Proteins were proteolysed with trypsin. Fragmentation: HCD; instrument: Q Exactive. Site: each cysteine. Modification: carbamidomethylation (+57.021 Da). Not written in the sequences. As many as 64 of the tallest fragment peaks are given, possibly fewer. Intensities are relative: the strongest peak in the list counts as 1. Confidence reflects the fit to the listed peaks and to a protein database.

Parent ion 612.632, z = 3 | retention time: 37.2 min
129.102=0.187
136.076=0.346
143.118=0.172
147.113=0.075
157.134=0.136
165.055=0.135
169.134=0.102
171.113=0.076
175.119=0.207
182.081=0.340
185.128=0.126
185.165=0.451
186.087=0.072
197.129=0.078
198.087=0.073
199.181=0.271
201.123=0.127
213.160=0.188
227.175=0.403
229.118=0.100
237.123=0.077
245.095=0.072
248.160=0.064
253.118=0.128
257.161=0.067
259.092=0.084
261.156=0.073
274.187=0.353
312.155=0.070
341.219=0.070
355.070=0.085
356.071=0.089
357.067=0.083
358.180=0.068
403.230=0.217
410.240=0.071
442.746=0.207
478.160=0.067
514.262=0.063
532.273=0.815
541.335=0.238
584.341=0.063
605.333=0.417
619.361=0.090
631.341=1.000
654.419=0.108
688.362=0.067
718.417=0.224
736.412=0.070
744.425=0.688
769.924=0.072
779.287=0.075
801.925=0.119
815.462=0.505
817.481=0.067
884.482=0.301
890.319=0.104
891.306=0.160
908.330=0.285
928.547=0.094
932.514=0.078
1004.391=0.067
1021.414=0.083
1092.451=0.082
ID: ANSM[Oxidation]TEEELALVEEVR
Match probability: 0.99
Mods: oxidation on M4 | Matched intensity: 48% | Bonds covered: 10 of 15 | Taxon: Thermoclostridium stercorarium | Order not fixed by the main ion series: A1-N2, S3-E7
Fragment ions: 175.119 y1, 274.187 y2, 403.230 y3, 532.273 y4, 631.341 y5, 744.425 y6, 815.462 y7, 928.547 y8, 186.087 b2, 779.287 b7, 908.330 b8, 1021.414 b9, 1092.451 b10, 257.161 y2-NH3, 514.262 y4-H2O, 890.319 b8-H2O, 891.306 b8-NH3, 1004.391 b9-NH3, 157.134 internal-LA-CO, 185.128 internal-LA, 201.123 internal-VE-CO, 229.118 internal-VE, 259.092 internal-EE
Probable co-eluting peptide: VIQSIASGM[Oxidation]DVLPM[Oxidation]ITK, 3+, precursor 612.33. Ions: 147.113 y1, 213.160 b2, 248.160 y2, 341.219 b3, 541.335 b5, 605.333 y5, 718.417 y6, 817.481 y7, 932.514 y8